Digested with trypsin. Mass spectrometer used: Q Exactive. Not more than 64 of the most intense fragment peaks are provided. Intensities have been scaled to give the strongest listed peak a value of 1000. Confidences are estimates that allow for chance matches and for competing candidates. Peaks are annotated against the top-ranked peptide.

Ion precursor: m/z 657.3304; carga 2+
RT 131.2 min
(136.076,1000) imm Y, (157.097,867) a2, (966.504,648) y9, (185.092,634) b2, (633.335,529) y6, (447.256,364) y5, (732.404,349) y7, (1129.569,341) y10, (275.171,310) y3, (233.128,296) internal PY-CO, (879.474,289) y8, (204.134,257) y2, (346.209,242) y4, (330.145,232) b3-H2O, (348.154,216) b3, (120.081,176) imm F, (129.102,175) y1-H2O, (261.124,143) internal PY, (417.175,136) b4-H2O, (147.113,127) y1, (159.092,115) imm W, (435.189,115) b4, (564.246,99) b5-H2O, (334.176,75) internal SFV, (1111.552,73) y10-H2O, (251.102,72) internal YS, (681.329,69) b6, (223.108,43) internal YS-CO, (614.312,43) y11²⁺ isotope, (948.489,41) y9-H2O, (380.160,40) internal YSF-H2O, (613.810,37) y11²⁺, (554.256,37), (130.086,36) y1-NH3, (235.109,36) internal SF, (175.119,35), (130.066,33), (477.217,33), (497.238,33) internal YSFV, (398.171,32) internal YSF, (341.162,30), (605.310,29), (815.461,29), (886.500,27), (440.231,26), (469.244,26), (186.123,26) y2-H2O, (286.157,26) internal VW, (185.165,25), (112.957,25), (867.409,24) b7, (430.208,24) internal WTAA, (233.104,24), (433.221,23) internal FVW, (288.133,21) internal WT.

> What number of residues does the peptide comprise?
Residue count: 12.

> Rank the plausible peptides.
* SPYSFVWTAAGK	almost certain

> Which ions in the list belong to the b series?
b2, b3, b4, b6 and b7.